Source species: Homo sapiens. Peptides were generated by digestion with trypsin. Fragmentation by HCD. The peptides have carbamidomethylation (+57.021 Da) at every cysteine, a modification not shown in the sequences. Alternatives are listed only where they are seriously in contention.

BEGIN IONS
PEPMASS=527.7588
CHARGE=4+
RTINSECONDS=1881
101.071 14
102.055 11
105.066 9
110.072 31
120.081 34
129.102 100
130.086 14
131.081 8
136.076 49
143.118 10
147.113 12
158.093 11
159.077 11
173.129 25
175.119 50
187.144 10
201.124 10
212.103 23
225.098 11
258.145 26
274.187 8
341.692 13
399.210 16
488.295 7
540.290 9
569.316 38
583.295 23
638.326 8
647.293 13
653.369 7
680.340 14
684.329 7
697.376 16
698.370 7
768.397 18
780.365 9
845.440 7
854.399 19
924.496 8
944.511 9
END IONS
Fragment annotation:
* 101.071 = imm(Q)
* 110.072 = imm(H)
* 136.076 = imm(Y)
* 158.093 = y1-NH3
* 175.119 = y1
* 258.145 = int. GIS
* 399.210 = y3
* 569.316 = y5
* 583.295 = b5-CH4SO
* 647.293 = b5
* 697.376 = y6
* 924.496 = y8
Best match: RM[+15.9949]TQNPNYYNLQGISHR (90%)
PTMs: oxidation on M2
Elemental formula: C89H138N30O28S
Monoisotopic mass: 2107.0018 Da
Mass error: +2.1 ppm
Bond coverage: 6 of 16
From protein: U5 small nuclear ribonucleoprotein 200 kDa helicase (SNRNP200, O75643)
Protein's organism: Homo sapiens
Order taken from the database: R1-N5, P6-Y9, N10-L11, G13-I14, S15-H16